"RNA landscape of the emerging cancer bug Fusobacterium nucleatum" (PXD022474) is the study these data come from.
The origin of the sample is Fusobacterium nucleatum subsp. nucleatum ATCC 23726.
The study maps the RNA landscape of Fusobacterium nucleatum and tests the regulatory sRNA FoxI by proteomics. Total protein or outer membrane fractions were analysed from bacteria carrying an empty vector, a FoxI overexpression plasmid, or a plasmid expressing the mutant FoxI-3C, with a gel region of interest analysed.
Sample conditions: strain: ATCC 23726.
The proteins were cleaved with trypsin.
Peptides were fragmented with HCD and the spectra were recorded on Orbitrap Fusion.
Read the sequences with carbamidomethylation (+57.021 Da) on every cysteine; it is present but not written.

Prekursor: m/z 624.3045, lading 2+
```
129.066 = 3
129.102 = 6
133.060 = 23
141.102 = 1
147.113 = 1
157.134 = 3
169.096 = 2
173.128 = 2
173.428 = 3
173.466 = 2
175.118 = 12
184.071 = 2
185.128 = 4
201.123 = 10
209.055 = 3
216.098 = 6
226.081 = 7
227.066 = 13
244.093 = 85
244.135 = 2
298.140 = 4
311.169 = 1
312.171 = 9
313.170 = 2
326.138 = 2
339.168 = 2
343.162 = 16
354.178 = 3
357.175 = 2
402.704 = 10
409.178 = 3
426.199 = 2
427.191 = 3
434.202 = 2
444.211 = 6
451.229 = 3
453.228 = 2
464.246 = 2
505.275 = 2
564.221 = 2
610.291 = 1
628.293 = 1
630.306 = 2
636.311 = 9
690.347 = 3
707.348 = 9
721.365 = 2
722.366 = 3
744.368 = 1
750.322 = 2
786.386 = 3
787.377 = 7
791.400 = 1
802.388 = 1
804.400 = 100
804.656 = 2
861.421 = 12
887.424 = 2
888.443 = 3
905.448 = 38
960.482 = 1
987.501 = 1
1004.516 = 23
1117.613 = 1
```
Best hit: DQVTPAGQFER [99%]
Modifications: none | Formula: C53H82N16O19 | Theoretical neutral mass: 1246.5942 Da | Precursor error: +0.2 ppm | Matched intensity: 75% | Bonds covered: 7 of 10 | Source protein: Formate acetyltransferase (pflB, D5RDZ7) | Residues: 443-453 | Stretches of unproven order: D1-Q2, G7-Q8, F9-E10
Fragment ions:
- 175.118: y1
- 451.229: y3
- 636.311: y5
- 707.348: y6
- 354.178: y6²⁺
- 804.400: y7
- 402.704: y7²⁺
- 905.448: y8
- 453.228: y8²⁺
- 1004.516: y9
- 244.093: b2
- 343.162: b3
- 444.211: b4
- 434.202: y3-NH3
- 786.386: y7-H2O
- 787.377: y7-NH3
- 226.081: b2-H2O
- 227.066: b2-NH3
- 326.138: b3-NH3
- 426.199: b4-H2O
- 216.098: a2
- 129.066: int. AG
- 141.102: int. PA-CO
- 169.096: int. PA
- 173.128: int. VT-CO
- 201.123: int. VT